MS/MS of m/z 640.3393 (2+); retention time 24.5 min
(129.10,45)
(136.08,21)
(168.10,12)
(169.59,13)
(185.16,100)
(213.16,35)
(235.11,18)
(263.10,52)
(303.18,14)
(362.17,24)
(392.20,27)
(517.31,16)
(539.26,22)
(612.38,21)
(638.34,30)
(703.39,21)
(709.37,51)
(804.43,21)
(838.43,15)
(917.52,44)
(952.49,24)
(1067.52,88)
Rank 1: VLDGSVAVFC[Propionamide]AK, probability 75%; or something unlisted, probability 25%
Fragment ions: y1-H2O = 129.10; a2 = 185.16; b2 = 213.16; y3 = 392.20; y4 = 539.26; y5 = 638.34; y6 = 709.37; y9 = 952.49; y10 = 1067.52

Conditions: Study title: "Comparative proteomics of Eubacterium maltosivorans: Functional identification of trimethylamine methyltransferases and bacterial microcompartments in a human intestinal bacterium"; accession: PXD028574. This one is from Eubacterium maltosivorans. Conditions of this sample: material: cells; medium: basal medium with 2.5 g/L peptone and 2.5 g/L yeast extract; time: late exponential phase. The protease used was trypsin. Fragmentation was carried out by HCD, with Orbitrap Exploris 480 as the instrument.